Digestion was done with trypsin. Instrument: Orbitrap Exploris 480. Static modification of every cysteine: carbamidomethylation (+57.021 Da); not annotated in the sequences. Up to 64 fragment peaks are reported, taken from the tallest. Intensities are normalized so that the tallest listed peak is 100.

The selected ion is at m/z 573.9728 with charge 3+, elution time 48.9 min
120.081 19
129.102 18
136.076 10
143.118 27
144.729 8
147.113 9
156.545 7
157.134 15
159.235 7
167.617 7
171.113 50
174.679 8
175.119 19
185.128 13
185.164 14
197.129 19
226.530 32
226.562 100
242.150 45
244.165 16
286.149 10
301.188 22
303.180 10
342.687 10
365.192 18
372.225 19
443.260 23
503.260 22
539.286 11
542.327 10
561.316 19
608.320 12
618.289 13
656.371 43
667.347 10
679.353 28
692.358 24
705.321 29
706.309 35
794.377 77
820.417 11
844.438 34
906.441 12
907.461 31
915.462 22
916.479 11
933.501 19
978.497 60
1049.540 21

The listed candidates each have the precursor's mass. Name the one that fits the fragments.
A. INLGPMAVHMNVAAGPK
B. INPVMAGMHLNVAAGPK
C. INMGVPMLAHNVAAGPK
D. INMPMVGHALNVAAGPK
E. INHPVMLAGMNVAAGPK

Pick E, INHPVMLAGMNVAAGPK.

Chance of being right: 99%
Ions assigned:
m/z 147.113: y1+
m/z 244.165: y2+
m/z 301.188: y3+
m/z 372.225: y4+
m/z 443.260: y5+
m/z 542.327: y6+
m/z 656.371: y7+
m/z 844.438: y9+
m/z 915.462: y10+
m/z 365.192: b3+
m/z 561.316: b5+
m/z 692.358: b6+
m/z 933.501: b9+
m/z 129.102: y1-H2O+
m/z 916.479: b9-NH3+
Another precursor seems to contribute: VAALDANAFTR (2+, m/z 574.81): b2+ 171.113, y1+ 175.119, b3+ 242.150, y6+ 679.353, y7+ 794.377, y8+ 907.461, y9+ 978.497, y10+ 1049.540